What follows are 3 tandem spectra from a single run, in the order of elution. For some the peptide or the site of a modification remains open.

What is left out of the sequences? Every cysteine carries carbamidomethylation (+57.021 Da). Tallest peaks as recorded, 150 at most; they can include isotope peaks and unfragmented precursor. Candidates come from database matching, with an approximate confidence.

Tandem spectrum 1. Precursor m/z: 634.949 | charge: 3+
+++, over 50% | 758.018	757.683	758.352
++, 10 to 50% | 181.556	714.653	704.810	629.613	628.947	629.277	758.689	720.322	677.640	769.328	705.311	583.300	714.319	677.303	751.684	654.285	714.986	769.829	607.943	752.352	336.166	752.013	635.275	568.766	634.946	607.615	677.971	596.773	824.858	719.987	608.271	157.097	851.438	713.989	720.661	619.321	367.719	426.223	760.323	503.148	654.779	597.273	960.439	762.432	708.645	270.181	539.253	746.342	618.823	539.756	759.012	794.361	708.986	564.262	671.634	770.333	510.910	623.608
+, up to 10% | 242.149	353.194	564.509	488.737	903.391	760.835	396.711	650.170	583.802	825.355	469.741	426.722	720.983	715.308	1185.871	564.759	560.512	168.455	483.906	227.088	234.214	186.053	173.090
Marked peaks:
y8: 851.438
y8++: 426.223
y9++: 469.741
y12++: 583.300
y13++: 618.823
y15+++: 510.910
b4-NH3: 503.148
p-H2O+++: 628.947
p+++: 634.946
y8++ 13C: 426.722
y12++ 13C: 583.802
y13++ 13C: 619.321
p-H2O+++ 13C: 629.277
p-H2O+++ 13C2: 629.613
p+++ 13C: 635.275
Top candidate: QDEM(ox)M(ox)AGVASPGHGVQEK, probability 60%; or none of these, probability 40%

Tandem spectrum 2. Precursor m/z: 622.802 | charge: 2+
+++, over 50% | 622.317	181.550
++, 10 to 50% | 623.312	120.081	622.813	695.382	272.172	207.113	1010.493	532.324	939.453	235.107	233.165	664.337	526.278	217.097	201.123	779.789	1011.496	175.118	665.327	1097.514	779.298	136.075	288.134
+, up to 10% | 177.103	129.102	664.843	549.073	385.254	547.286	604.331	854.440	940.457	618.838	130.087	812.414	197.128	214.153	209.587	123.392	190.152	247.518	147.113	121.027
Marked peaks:
y1: 175.118
y2: 272.172
y3: 385.254
y4: 532.324
y5: 695.382
y7: 939.453
y8: 1010.493
y9: 1097.514
b2: 235.107
b2-H2O: 217.097
b3-H2O: 288.134
a2: 207.113
immonium F: 120.081
immonium Y: 136.075
y7 13C: 940.457
y8 13C: 1011.496
Top candidate: FSADEYFIPR, probability 99%
Modifications: none; Explained intensity: 39%; Taxon: Mus musculus

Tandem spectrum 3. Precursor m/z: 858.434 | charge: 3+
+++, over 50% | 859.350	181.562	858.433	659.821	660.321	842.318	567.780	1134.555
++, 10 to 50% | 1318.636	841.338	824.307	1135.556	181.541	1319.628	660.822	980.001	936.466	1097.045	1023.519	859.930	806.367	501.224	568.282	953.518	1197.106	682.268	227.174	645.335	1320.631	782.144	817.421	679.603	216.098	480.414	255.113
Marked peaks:
y6: 645.335
y8: 936.466
y10: 1134.555
y10++: 567.780
y12: 1318.636
y12++: 659.821
b2: 227.174
b9: 953.518
b10-NH3: 1023.519
p+++: 858.433
int. SQ: 216.098
y10++ 13C: 568.282
y12++ 13C: 660.321
y12++ 13C2: 660.822
y10 13C: 1135.556
y12 13C: 1319.628
y12 13C2: 1320.631
Top candidate: ILLENLGEASSQPSPTQYAQEAAR, probability 90%
Modifications: none; Explained intensity: 51%; Taxon: Mus musculus

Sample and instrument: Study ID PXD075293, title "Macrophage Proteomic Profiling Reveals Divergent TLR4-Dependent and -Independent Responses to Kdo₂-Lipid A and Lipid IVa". In terms of species, the sample is from Mus musculus. Recorded for this sample: strain: immortalized bone-marrow-derived macrophages (iBMDM); material: cells; genotype: wild type; treatment: Pam3CSK4 priming then transfected Kdo2-lipid A (double stimulation); time: 6 h priming then 24 h transfection. Protease: trypsin. Precursors were fragmented using HCD; instrument: LTQ Orbitrap Elite.